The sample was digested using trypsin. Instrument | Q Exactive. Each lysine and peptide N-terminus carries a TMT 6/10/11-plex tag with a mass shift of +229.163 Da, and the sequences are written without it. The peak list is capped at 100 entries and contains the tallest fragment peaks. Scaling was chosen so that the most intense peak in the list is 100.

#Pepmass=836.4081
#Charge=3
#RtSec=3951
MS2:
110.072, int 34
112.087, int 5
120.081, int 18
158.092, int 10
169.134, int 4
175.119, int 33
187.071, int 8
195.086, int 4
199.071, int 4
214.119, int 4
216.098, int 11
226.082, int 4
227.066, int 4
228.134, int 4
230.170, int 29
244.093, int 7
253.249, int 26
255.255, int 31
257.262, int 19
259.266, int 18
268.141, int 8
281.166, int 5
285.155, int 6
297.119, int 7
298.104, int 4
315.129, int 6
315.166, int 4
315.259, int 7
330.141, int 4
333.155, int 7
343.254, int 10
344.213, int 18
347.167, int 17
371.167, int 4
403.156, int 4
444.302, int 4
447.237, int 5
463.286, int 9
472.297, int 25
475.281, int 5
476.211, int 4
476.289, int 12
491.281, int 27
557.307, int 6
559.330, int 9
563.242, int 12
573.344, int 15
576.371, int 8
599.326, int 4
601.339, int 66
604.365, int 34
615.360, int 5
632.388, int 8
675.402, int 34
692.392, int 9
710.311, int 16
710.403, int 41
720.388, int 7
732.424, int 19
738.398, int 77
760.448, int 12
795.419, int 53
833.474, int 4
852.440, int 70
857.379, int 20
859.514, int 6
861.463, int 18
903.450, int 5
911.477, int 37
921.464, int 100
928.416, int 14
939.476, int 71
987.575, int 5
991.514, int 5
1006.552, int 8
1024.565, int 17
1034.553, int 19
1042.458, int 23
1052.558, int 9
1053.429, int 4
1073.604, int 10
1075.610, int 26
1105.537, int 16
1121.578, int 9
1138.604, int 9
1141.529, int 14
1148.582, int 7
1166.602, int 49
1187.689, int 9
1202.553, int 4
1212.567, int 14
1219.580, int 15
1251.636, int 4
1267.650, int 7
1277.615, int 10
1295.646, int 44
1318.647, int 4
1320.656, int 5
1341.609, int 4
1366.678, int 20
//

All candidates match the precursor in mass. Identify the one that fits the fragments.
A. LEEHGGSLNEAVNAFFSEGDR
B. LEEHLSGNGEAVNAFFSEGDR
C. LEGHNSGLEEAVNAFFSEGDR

LEEHGGSLNEAVNAFFSEGDR, labeled A. For the b and y ions, the match counts are 22 for A, 18 for B and 16 for C.

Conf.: 99%
Annotation:
175.12,y1 +R
347.17,y3 +GD
476.21,y4 +E
563.24,y5 +S
710.31,y6 +F
857.38,y7 +F
928.42,y8 +A
1042.46,y9 +N
1141.53,y10 +V
1212.57,y11 +A
1341.61,y12 +E
343.25,b1 +L
472.30,b2 +E
601.34,b3 +E
738.40,b4 +H
795.42,b5 +G
852.44,b6 +G
939.48,b7 +S
1052.56,b8 +L
1166.60,b9 +N
1295.65,b10 +E
1366.68,b11 +A
158.09,y1-NH3
330.14,y3-NH3
720.39,b4-H2O
921.46,b7-H2O
1034.55,b8-H2O
1148.58,b9-H2O
315.26,a1
444.30,a2
573.34,a3
710.40,a4
911.48,a7
1024.57,a8
1138.60,a9
1267.65,a10
187.07,int EG
195.09,int HG
214.12,int VN
216.10,int NE-CO
226.08,int NE-H2O
228.13,int LN
244.09,int NE
285.16,int AVN
297.12,int NEA-H2O
315.13,int NEA
315.17,int SLN
333.16,int NAF
110.07,immonium H
112.09,immonium R-NH3
120.08,immonium F
230.17,whole tag